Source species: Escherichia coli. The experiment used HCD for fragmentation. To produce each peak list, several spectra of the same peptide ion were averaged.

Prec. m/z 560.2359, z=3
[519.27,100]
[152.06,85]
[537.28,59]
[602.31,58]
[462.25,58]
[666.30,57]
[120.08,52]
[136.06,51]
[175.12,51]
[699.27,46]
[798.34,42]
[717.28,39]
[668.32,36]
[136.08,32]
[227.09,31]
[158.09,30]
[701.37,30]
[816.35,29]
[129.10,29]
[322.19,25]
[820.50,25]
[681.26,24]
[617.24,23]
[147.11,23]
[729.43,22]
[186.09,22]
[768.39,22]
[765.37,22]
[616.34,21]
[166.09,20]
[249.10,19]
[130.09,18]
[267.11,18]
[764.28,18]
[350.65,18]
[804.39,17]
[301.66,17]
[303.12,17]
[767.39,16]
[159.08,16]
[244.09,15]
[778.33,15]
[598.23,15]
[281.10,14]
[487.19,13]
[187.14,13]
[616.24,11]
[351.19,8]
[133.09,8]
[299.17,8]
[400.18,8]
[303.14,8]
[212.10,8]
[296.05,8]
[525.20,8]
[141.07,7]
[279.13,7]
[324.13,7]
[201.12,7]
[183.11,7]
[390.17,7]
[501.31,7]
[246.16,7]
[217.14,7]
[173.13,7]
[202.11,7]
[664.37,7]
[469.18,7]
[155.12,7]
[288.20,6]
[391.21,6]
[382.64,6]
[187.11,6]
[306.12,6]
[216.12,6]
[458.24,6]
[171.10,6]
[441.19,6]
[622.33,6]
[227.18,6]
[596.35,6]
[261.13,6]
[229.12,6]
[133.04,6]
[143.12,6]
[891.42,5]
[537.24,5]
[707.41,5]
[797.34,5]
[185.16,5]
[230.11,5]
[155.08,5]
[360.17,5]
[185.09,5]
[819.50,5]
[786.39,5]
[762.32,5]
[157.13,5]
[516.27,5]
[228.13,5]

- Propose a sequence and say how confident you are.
  EHGYETVVM[Oxidation]GAS[Phospho]FR
Match confidence: 99%

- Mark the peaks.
  y1 = 175.12, y2 = 322.19, y5 = 617.24, y6 = 764.28, y6^2 = 382.64, b2 = 267.11, b3 = 324.13, b4 = 487.19, b5 = 616.24, b6 = 717.28, b7 = 816.35, y1-NH3 = 158.09, y3-H3PO4 = 391.21, y4-H3PO4 = 462.25, y5-H3PO4 = 519.27, y6-H3PO4 = 666.30, y6-CH4SO^2 = 350.65, y7-H3PO4 = 765.37, b2-H2O = 249.10, b3-H2O = 306.12, b4-H2O = 469.18, b5-H2O = 598.23, b6-H2O = 699.27, b7-H2O = 798.34, internal TV-CO = 173.13, internal TV-H2O = 183.11, internal TV = 201.12, F immonium = 120.08, Y immonium = 136.08

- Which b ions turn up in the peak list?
  b2, b3, b4, b5, b6 and b7.

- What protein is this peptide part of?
  Transaldolase B (talB, P0A870), residues 215 to 228.